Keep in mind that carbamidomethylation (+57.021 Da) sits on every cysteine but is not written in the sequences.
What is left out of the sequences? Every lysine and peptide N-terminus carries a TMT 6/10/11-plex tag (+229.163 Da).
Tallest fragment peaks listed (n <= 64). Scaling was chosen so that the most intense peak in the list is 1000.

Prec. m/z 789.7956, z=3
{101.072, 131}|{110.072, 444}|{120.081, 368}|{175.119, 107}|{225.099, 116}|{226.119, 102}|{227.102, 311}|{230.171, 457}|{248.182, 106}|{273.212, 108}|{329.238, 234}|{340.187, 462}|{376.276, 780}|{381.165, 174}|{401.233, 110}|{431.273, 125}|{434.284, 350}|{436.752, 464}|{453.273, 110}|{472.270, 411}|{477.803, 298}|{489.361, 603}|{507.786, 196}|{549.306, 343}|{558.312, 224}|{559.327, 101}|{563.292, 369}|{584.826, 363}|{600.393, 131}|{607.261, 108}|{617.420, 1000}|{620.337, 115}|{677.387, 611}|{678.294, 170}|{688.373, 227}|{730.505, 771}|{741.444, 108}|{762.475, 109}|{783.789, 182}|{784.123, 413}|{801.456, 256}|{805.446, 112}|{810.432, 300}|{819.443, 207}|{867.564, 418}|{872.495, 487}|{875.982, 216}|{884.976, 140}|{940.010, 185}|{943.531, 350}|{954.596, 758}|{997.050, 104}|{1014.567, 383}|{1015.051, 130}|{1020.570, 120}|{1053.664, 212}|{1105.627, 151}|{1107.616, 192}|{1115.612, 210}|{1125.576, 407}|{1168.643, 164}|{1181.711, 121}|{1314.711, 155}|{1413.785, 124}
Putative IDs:
1. VTEELAAATAQVSHLQLK [confident]
Modifications: only the fixed ones
Calculated monoisotopic mass: 2366.3575 Da
Intensity explained: 61%
Bond coverage: 16 of 17
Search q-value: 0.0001
Source protein: peptidylprolyl isomerase (Fkbp15, A0A8I6A7U0)
Taxon: Rattus norvegicus
Observed mass: 2366.365 Da
Stretches of unproven order: T2-E3
Annotation: 617.420 = y3, 376.276 = y1, 730.505 = y4, 954.596 = y6, 489.361 = y2, 872.495 = b6, 230.171 = cleaved tag, 110.072 = H immonium, 867.564 = y5, 784.123 = precursor-17(3+), 1014.567 = b8, 434.284 = y5(2+), 943.531 = b7, 810.432 = b14-18(2+), 477.803 = y6(2+), 801.456 = b5, 329.238 = b1, 688.373 = b4, 875.982 = b15(2+), 1053.664 = y7, 1115.612 = b9, 819.443 = b14(2+), 940.010 = b16(2+), 783.789 = precursor-18(3+), 1168.643 = b10-18, 1314.711 = b11, 101.072 = Q immonium, 600.393 = y3-17, 1413.785 = b12, 1181.711 = y8, 225.099 = int SH, 559.327 = b3

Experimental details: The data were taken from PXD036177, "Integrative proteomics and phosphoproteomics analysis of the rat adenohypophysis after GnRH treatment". The biological material was derived from Rattus norvegicus. Conditions of this sample: material: adenohypophysis; multiplexed conditions: negative control and GnRH (gonadorelin) treated. Enzyme used for proteolysis: trypsin. Instrument = Q Exactive HF; fragmentation = HCD.